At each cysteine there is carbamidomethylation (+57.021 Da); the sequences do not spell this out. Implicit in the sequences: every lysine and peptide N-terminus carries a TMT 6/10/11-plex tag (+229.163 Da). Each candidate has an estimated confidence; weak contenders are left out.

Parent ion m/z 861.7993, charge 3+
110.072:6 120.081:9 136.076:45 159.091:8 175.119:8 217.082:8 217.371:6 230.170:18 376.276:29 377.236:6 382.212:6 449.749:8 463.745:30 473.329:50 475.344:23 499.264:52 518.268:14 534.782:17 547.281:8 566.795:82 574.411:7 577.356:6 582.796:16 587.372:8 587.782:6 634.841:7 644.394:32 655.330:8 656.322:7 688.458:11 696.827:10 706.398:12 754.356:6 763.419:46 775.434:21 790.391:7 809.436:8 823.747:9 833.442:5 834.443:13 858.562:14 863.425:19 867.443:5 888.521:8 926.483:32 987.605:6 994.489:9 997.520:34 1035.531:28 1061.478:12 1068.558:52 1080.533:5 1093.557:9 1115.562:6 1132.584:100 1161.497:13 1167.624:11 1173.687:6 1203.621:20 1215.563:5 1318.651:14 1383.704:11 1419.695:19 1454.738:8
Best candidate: YM[+15.9949]NSGPVVAM[+15.9949]VWEGLNVVK (probable, 90%)
Formula: C111[13C]8H189N25[15N]2O32S2; Calculated monoisotopic mass: 2582.3642 Da; Precursor mass error: +4.6 ppm; Intensity explained: 17%; Source protein: Nucleoside diphosphate kinase B (Nme2, P19804); Residues: 67-85; Taxon: Rattus norvegicus
Fragment assignments: 136.076 = imm(Y), 159.091 = imm(W), 230.170 = cleaved tag, 376.276 = y1, 475.344 = y2, 574.411 = y3, 688.458 = y4, 858.562 = y6, 987.605 = y7, 994.489 = b7, 1093.557 = b8, 1173.687 = y8
Looks chimeric with: ALYEGYAAVTDAPPECFLTLR (3+, m/z 862.78): 175.119 = y1, 577.356 = b3, 706.398 = b4, 763.419 = b5, 809.436 = y6, 926.483 = b6, 997.520 = b7, 1035.531 = y8, 1068.558 = b8, 1132.584 = y9, 1167.624 = b9, 1203.621 = y10, 1318.651 = y11, 1383.704 = b11, 1419.695 = y12, 1454.738 = b12

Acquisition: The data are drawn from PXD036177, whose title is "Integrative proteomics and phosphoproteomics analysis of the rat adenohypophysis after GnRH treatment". Organism(s): Rattus norvegicus. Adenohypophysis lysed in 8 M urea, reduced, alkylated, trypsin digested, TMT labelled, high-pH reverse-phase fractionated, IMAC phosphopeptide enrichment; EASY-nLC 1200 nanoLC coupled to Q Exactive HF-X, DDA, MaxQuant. Recorded for this sample: material: adenohypophysis; multiplexed conditions: negative control and GnRH (gonadorelin) treated. Cleaved with trypsin. Which fragmentation method? HCD.